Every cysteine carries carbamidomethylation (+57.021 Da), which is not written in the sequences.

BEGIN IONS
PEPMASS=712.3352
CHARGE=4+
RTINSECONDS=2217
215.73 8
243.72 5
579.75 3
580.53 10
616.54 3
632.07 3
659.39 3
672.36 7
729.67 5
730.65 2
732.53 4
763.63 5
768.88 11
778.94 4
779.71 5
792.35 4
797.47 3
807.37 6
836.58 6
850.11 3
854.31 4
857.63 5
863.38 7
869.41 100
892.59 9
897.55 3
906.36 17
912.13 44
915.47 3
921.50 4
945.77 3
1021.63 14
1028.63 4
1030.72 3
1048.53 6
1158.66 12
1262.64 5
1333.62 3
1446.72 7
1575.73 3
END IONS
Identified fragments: 616.54 -> y6; 659.39 -> b6; 729.67 -> y13++; 763.63 -> y7; 778.94 -> y14++; 797.47 -> b7-H2O; 892.59 -> y8; 912.13 -> y25+++; 945.77 -> y17++; 1021.63 -> y9; 1028.63 -> b10; 1158.66 -> y10; 1262.64 -> a12; 1575.73 -> b15
First choice: LEGEDDRAAAFDVDALHEEFAAIGER
Assignment confidence: confident
Modified residues: none
Theoretical neutral mass: 2845.3155 Da
Mass error: -1.3 ppm
Explained intensity: 33%
Cleavages seen: 12 of 25
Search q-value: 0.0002
Observed mass: 2845.312 Da

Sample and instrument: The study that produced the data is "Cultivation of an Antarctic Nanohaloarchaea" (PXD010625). Peptides were produced with trypsin as the protease. Instrument: Orbitrap Fusion Lumos. Fragments were measured at unit resolution, so match them within 0.5 m/z.